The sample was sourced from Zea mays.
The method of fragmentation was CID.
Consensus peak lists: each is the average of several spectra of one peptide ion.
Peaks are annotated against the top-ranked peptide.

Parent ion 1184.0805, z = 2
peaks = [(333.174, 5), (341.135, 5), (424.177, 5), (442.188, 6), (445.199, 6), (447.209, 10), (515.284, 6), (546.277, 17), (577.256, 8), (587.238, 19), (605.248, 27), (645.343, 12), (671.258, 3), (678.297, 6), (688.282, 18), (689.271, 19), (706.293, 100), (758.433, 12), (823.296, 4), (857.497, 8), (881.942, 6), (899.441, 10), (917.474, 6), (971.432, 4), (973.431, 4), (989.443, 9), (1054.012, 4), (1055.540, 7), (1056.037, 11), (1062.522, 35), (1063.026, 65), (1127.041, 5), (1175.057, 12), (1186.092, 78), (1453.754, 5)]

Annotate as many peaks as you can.
333.174 → y3
447.209 → y4
546.277 → y5
645.343 → y6
758.433 → y7
857.497 → y8
881.942 → y17++
1062.522 → y20++
1127.041 → y21++
341.135 → b3
442.188 → b4
605.248 → b5
706.293 → b6
989.443 → b9
1054.012 → y20-NH3++
424.177 → b4-H2O
587.238 → b5-H2O
688.282 → b6-H2O
689.271 → b6-NH3
971.432 → b9-H2O
577.256 → a5
678.297 → a6
1175.057 → precursor-H2O++
1063.026 → y20++ isotope

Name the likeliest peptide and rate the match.
1. NEPTYTPSVDMGAFVIVVNADK | 0.99